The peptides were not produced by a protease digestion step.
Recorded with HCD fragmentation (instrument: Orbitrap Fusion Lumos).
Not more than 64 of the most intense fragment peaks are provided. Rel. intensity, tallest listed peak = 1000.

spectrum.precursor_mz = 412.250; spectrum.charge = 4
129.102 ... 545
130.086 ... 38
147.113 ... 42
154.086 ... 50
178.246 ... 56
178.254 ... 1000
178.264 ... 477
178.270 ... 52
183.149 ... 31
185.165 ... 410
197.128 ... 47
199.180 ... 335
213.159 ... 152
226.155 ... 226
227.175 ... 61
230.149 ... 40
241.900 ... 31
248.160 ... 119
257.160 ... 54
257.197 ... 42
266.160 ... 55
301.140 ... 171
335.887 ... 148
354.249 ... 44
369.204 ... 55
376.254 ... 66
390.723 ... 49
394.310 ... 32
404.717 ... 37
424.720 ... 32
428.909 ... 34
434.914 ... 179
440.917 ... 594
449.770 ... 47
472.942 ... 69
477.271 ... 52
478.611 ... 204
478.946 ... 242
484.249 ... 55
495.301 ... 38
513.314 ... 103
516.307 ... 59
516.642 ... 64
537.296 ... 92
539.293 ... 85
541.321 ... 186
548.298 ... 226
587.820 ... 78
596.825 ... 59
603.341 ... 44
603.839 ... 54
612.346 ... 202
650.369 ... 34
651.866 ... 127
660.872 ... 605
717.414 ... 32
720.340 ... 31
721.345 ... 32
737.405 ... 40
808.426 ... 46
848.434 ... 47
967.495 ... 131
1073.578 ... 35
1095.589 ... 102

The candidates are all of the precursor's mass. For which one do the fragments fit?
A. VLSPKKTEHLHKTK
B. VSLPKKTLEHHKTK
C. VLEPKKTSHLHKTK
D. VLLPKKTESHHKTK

Choice D, VLLPKKTESHHKTK.

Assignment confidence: confident
Labelled peaks:
y1: 147.113
y2: 248.160
y3: 376.254
y4: 513.314
y4(2+): 257.160
y5: 650.369
y6: 737.405
y6(2+): 369.204
y8: 967.495
y8(2+): 484.249
y9: 1095.589
y9(2+): 548.298
y10(2+): 612.346
y11(2+): 660.872
y11(3+): 440.917
y12(2+): 717.414
y12(3+): 478.611
y13(3+): 516.307
b2: 213.159
y1-H2O: 129.102
y1-NH3: 130.086
y2-H2O: 230.149
y4-H2O: 495.301
y7-H2O: 848.434
y7-H2O(2+): 424.720
y9-H2O(2+): 539.293
y10-H2O(2+): 603.341
y11-H2O(2+): 651.866
a2: 185.165
internal LL-CO: 199.180
internal PK: 226.155
internal LL: 227.175
internal KK: 257.197
internal HK: 266.160
internal PKK: 354.249
y12(3+) M+1: 478.946
y13(3+) M+1: 516.642
y10-H2O(2+) M+1: 603.839